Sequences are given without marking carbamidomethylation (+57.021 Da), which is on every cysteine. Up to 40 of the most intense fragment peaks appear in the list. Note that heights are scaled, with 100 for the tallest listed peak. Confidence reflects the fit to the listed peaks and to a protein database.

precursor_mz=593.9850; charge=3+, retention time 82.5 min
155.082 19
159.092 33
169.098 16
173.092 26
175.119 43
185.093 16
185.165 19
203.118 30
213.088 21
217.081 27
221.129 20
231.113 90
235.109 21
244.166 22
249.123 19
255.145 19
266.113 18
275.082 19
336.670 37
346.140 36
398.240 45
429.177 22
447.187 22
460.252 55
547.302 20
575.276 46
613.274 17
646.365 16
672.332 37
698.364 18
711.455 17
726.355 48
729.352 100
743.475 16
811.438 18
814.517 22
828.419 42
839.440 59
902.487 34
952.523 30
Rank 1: FAAEHGLILVGPDTSPR (99%)
Formula: C80H126N22O24
Mass error: +0.9 ppm
Cleavages seen: 9 of 16
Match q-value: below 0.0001
Protein's organism: Cupriavidus metallidurans
Fragment matches: y1 (175.119) | y4 (460.252) | y5 (575.276) | y6 (672.332) | y6^2 (336.670) | y7 (729.352) | y8 (828.419) | b6 (613.274) | b7 (726.355) | b8 (839.440) | b9 (952.523) | y2-17 (255.145) | a7 (698.364) | int(GP) (155.082) | int(SP) (185.093) | int(PD) (213.088) | int(DT) (217.081)

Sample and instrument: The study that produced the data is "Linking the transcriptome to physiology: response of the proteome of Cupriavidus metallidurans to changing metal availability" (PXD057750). The sample was prepared from Cupriavidus metallidurans CH34. Experimental condition: medium: Tris-buffered mineral salt medium with sodium gluconate. For digestion, trypsin was used. Precursors were fragmented using HCD; instrument: Orbitrap Exploris 480.